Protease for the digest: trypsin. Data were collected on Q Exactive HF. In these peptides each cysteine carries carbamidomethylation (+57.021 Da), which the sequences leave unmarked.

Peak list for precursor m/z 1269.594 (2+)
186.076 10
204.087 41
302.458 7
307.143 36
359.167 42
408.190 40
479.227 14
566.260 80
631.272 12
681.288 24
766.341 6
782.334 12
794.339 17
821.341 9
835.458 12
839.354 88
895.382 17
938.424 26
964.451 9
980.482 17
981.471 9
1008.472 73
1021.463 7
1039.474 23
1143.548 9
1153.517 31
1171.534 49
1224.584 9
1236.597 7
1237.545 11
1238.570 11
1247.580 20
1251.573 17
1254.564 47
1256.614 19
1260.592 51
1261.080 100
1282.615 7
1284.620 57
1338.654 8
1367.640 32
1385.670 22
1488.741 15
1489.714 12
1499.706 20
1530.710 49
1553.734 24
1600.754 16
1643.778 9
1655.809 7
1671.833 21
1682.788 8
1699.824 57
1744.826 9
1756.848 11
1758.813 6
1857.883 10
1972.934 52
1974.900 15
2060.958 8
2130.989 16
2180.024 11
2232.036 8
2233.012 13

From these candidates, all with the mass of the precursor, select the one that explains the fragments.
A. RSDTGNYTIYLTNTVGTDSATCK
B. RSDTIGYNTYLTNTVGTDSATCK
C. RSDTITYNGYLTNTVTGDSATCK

Option A: RSDTGNYTIYLTNTVGTDSATCK. How many b and y ions match? 32 for A, 27 for B and 25 for C.

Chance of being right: 0.99
Fragment annotation:
y2	307.143
b3	359.167
y3	408.190
y4	479.227
y5	566.260
b6	631.272
y6	681.288
a7	766.341
y7	782.334
b7	794.339
y8-H2O	821.341
y8	839.354
b8	895.382
y9	938.424
a9	980.482
b9	1008.472
y10-H2O	1021.463
y10	1039.474
a10	1143.548
y11	1153.517
b10	1171.534
y12-NH3	1237.545
y12	1254.564
precursor-H2O++	1260.592
precursor-NH3++	1261.080
b11	1284.620
y13	1367.640
b12	1385.670
b13	1499.706
y14	1530.710
b14	1600.754
y15	1643.778
a15	1671.833
b15-NH3	1682.788
b15	1699.824
y16	1744.826
b16	1756.848
b17	1857.883
b18	1972.934
y19-H2O	2060.958
b20	2130.989
y20	2180.024
b21	2232.036